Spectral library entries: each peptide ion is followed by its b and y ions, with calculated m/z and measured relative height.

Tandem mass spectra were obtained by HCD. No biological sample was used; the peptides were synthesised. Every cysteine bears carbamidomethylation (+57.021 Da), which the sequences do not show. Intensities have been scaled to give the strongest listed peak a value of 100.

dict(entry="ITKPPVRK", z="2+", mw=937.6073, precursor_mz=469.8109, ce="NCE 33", moz=[147.1128,215.1390,298.6976,362.7451,413.2689,499.3351,596.3879,724.4828,825.5305], rel_int=[6,5,20,9,3,14,100,13,7], assignment=["y1","b2","y5++","y6++","y7++","y4","y5","y6","y7"])

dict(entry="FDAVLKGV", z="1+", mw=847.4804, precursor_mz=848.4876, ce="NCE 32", moz=[263.1026,303.2027,334.1397,416.2867,433.2082,515.3552,546.2922,586.3923,674.3872,731.4086], rel_int=[28,51,100,23,44,3,14,5,2,15], assignment=["b2","y3","b3","y4","b4","y5","b5","y6","b6","b7"])

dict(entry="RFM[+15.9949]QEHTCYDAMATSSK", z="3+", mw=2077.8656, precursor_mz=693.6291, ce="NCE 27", moz=[147.1128,234.1448,321.1768,422.2245,423.1898,473.7136,493.2617,553.7289,579.2708,624.3021,635.2606,692.7741,695.3392,708.3134,728.2927,793.8129,810.3662,829.3314,845.3723,973.4295,1133.4602,1234.5078], rel_int=[40,50,40,20,80,60,20,40,20,20,20,40,50,30,100,60,40,70,50,40,60,60], assignment=["y1","y2","y3","y4","b6++","b7++","y5","b8++","b4","y6","b9++","b10++","y7","b5","b11++","b12++","y8","b13++","b6","y9","y10","y11"])

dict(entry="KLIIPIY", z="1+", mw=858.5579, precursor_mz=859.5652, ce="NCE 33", moz=[242.1863,295.1652,355.2704,392.2180,468.3544,505.3021,565.4072,678.4913], rel_int=[8,6,38,42,100,15,6,9], assignment=["b2","y2","b3","y3","b4","y4","b5","b6"])

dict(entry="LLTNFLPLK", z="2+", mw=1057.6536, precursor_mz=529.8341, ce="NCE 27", moz=[147.1128,227.1754,260.1969,328.2231,357.2496,416.7500,470.3337,473.2920,589.3344,617.4021,702.4185,731.4450,832.4927,945.5768], rel_int=[5,32,2,4,36,5,8,3,3,10,1,16,100,12], assignment=["y1","b2","y2","b3","y3","y7++","y4","y8++","b5","y5","b6","y6","y7","y8"])